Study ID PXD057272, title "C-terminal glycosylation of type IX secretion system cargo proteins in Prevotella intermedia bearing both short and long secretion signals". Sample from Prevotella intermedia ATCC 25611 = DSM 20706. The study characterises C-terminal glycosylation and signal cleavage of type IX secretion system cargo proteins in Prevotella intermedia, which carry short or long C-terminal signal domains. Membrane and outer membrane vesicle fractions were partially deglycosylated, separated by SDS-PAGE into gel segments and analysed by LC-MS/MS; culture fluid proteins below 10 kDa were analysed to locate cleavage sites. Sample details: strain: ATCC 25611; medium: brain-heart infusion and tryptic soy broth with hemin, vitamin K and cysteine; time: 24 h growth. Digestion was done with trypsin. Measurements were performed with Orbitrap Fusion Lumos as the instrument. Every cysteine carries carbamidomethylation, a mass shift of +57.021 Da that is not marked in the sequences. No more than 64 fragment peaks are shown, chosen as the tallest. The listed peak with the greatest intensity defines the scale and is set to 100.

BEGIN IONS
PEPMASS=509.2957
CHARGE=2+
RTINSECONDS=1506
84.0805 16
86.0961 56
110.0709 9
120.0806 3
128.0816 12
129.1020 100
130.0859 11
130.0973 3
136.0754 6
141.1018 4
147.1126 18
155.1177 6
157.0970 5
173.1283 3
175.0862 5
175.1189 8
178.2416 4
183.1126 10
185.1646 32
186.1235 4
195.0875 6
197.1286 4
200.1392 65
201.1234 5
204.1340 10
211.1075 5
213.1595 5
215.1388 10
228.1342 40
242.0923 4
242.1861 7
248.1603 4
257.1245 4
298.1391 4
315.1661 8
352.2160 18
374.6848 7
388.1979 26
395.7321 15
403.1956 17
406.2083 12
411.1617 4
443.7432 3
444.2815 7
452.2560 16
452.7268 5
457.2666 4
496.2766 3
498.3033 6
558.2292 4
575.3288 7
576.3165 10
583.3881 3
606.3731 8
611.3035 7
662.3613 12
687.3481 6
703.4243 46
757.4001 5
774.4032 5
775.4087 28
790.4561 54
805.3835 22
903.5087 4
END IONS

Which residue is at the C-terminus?
Lysine, i.e. K.

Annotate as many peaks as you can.
m/z 147.1126: y(1)+ +K
m/z 606.3731: y(5)+
m/z 703.4243: y(6)+ +P
m/z 352.2160: y(6)++
m/z 790.4561: y(7)+ +S
m/z 395.7321: y(7)++
m/z 228.1342: b(2)+ +NI
m/z 315.1661: b(3)+ +S
m/z 129.1020: y(1)-H2O+
m/z 130.0859: y(1)-NH3+
m/z 211.1075: b(2)-NH3+
m/z 298.1391: b(3)-NH3+
m/z 200.1392: a(2)+
m/z 157.0970: internal GV
m/z 173.1283: internal IS-CO
m/z 183.1126: internal IS-H2O
m/z 201.1234: internal IS
m/z 84.0805: imm. K-NH3
m/z 86.0961: imm. L/I
m/z 120.0806: imm. F

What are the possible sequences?
NISPGVFRK
Conf.: confident, 98%

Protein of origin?
Methyltransferase (PI172_2002, A0AAD1BK34), residues 229 to 237 (shared; other genes: 11).

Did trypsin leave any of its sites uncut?
1: after R8.

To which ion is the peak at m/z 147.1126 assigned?
The ion at m/z 147.1126 is y(1)+, corresponding to the last residue (K), charge 1+.

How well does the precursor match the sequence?
The theoretical value, m/z 509.2956, yields a relative error of +0.1 ppm.